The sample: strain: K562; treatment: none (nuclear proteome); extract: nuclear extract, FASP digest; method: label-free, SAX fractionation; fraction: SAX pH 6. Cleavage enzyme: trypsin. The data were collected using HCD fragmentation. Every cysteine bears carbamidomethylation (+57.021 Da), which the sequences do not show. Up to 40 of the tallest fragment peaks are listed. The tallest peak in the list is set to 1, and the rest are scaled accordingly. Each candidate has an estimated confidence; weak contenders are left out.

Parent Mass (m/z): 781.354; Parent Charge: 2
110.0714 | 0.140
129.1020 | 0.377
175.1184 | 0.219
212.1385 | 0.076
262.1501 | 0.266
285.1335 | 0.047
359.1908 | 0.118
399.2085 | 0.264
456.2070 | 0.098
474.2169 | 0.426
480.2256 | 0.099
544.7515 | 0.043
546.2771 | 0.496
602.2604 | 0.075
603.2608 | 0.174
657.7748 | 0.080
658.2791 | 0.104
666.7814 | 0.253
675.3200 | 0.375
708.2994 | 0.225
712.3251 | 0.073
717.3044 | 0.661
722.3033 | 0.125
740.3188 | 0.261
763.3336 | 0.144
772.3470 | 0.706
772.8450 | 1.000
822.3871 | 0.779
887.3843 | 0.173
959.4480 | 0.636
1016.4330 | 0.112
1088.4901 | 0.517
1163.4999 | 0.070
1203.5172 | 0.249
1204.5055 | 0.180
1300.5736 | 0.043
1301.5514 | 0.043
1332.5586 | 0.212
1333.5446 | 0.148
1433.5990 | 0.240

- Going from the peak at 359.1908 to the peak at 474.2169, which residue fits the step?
  The interval measures 115.0261 and matches aspartate (D), residue mass 115.0269.

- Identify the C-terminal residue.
  Arginine, R.

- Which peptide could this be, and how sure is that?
  1. KTEDEHFEFHSR: secure

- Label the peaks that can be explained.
  175.1184 → y1
262.1501 → y2
399.2085 → y3
546.2771 → y4
675.3200 → y5
822.3871 → y6
959.4480 → y7
480.2256 → y7^2
1088.4901 → y8
544.7515 → y8^2
1203.5172 → y9
602.2604 → y9^2
1332.5586 → y10
666.7814 → y10^2
1433.5990 → y11
717.3044 → y11^2
359.1908 → b3
474.2169 → b4
603.2608 → b5
740.3188 → b6
887.3843 → b7
1016.4330 → b8
1163.4999 → b9
657.7748 → y10-H2O^2
708.2994 → y11-H2O^2
212.1385 → b2-H2O
456.2070 → b4-H2O
722.3033 → b6-H2O
712.3251 → a6
772.3470 → prec-H2O^2
772.8450 → prec-NH3^2
285.1335 → int(HF)
110.0714 → imm. H
658.2791 → y10-H2O^2 13C

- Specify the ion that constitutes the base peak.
  At m/z 772.8450: prec-NH3^2, corresponding to the whole peptide after loss of ammonia.

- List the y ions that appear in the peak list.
  y1, y2, y3, y4, y5, y6, y7, y8, y9, y10 and y11.

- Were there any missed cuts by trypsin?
  1, located after K1.